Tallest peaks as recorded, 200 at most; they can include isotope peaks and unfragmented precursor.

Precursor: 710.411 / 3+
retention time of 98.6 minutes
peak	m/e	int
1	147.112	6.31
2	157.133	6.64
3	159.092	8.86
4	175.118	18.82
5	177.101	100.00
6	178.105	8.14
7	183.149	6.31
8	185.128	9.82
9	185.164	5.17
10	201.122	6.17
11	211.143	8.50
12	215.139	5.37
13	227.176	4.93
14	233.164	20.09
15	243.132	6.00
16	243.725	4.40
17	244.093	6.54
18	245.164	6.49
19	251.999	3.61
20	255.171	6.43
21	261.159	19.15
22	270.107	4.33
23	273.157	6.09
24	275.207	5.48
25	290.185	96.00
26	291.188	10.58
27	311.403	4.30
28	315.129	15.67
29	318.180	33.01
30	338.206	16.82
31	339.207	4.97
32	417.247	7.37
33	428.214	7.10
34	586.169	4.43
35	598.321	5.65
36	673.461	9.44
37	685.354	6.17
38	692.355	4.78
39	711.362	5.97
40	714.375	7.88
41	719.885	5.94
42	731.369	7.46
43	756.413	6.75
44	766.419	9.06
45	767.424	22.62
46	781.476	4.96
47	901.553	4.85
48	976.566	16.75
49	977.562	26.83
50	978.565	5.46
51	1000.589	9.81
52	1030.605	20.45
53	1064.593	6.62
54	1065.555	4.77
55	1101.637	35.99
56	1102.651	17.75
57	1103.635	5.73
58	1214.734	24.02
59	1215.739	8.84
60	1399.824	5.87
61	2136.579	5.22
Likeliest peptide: (cam)-FLVADGAAILAELDTALLKK, 0.35
Explained peaks: 147.112 = y1; 157.133 = internal-AI-CO; 177.101 = a1; 178.105 = a1 M+1; 185.128 = internal-AI; 215.139 = internal-EL-CO; 227.176 = internal-IL; 243.132 = internal-EL; 244.093 = internal-ADG; 275.207 = y2; 290.185 = a2; 291.188 = a2 M+1; 315.129 = internal-ADGA; 318.180 = b2; 417.247 = b3; 673.461 = y6; 731.369 = b7; 901.553 = y8; 1030.605 = y9; 1101.637 = y10; 1214.734 = y11; 1215.739 = y11 M+1

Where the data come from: Material from Phaeodactylum tricornutum was analysed. Sample details: material: cells. Digested with trypsin. Instrument of acquisition: Q Exactive Plus.